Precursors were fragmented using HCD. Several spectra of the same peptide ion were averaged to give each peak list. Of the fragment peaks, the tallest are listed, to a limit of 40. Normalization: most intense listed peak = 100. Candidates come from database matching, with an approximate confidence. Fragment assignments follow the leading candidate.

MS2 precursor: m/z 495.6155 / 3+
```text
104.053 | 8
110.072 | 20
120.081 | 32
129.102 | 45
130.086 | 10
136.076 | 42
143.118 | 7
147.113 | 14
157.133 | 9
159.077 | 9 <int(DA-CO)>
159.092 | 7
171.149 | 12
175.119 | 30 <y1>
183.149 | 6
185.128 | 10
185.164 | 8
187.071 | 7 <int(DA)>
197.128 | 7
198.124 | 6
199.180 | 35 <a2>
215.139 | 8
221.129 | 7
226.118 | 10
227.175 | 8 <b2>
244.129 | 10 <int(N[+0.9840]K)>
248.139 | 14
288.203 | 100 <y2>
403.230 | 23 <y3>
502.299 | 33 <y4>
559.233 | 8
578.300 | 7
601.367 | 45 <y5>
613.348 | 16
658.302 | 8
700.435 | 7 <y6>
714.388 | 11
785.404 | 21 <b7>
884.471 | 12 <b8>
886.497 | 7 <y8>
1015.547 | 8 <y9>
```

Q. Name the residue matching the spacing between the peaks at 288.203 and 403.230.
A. Observed difference: 115.027. Matching residue: aspartate (D). Residue mass: 115.027.

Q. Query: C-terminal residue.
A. The residue is arginine (R).

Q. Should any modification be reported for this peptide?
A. Yes. Modification(s): deamidation on N3.

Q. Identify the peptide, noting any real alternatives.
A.
1. LIN[+0.9840]KEDAVVVDLR 99%

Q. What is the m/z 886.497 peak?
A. mz=886.497; ion=y8; description=the last 8 residues (DAVVVDLR), charge 1+

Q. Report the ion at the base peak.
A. m/z 288.203 is due to y2, that is, the last 2 residues (LR), charge 1+.